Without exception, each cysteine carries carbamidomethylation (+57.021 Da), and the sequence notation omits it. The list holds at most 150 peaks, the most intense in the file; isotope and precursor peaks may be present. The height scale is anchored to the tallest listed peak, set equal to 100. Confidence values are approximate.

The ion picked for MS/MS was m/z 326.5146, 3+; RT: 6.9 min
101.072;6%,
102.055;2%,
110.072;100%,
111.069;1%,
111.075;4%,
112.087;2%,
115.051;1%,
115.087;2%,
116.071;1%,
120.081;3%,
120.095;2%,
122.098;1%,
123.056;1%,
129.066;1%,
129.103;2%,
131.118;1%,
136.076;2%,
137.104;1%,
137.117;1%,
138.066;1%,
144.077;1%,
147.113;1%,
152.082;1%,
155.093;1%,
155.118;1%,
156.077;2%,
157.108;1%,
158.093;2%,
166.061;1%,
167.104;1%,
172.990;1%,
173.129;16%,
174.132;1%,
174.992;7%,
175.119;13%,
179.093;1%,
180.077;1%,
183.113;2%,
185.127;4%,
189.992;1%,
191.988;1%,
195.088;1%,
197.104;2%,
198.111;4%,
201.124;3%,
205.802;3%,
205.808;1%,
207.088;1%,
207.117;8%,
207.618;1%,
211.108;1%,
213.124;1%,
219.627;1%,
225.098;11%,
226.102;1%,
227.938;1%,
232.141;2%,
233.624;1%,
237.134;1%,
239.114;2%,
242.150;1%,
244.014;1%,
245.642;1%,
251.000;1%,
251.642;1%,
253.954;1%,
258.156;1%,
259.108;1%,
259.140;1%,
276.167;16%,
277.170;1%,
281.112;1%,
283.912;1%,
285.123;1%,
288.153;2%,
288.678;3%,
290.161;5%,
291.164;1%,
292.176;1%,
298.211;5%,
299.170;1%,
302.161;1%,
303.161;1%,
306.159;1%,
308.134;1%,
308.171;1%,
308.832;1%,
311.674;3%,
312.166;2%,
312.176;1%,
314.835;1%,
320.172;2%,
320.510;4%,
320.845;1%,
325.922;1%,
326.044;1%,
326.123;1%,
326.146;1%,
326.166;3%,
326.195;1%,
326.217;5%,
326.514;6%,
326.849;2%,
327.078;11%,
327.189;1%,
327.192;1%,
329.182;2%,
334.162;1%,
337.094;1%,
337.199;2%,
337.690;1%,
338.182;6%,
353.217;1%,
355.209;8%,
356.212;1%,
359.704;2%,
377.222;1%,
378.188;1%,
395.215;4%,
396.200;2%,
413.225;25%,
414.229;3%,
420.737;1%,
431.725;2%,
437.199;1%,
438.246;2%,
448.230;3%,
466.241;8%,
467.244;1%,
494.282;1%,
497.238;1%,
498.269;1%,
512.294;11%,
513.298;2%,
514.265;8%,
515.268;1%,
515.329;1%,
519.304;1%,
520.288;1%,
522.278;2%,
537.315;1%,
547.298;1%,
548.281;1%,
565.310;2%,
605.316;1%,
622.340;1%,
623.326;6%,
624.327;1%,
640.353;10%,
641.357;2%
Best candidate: HSLQVHTR
Confidence in the match: confident
Calculated monoisotopic mass: 976.5203 Da | Species: Homo sapiens | Measured neutral mass: 976.522 Da | Order not shown by the fragments: none
Peak identities: 175.119 -> y1; 276.167 -> y2; 413.225 -> y3; 207.117 -> y3++; 512.294 -> y4; 640.353 -> y5; 377.222 -> y6++; 420.737 -> y7++; 225.098 -> b2; 338.182 -> b3; 466.241 -> b4; 233.624 -> b4++; 565.310 -> b5; 157.108 -> y1-H2O; 158.093 -> y1-NH3; 258.156 -> y2-H2O; 259.140 -> y2-NH3; 395.215 -> y3-H2O; 396.200 -> y3-NH3; 198.111 -> y3-H2O++; 494.282 -> y4-H2O; 622.340 -> y5-H2O; 623.326 -> y5-NH3; 311.674 -> y5-H2O++; 312.166 -> y5-NH3++; 207.088 -> b2-H2O; 320.172 -> b3-H2O; 448.230 -> b4-H2O; 547.298 -> b5-H2O; 548.281 -> b5-NH3; 197.104 -> a2; 438.246 -> a4; 537.315 -> a5; 320.510 -> prec-H2O+++; 326.514 -> prec+++; 173.129 -> int. SL-CO; 183.113 -> int. SL-H2O; 201.124 -> int. SL; 237.134 -> int. VH; 239.114 -> int. HT; 242.150 -> int. LQ; 329.182 -> int. SLQ; 101.072 -> immonium Q; 110.072 -> immonium H; 112.087 -> immonium R-NH3; 111.075 -> immonium H iso1; 174.132 -> int. SL-CO iso1; 207.618 -> y3++ iso1; 226.102 -> b2 iso1; 277.170 -> y2 iso1; 312.176 -> y5-H2O++ iso1; 320.845 -> prec-H2O+++ iso1; 326.849 -> prec+++ iso1; 414.229 -> y3 iso1; 467.244 -> b4 iso1; 513.298 -> y4 iso1; 624.327 -> y5-NH3 iso1; 641.357 -> y5 iso1

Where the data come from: Sampled organism(s): Homo sapiens. Protease: trypsin. Fragmentation used: HCD.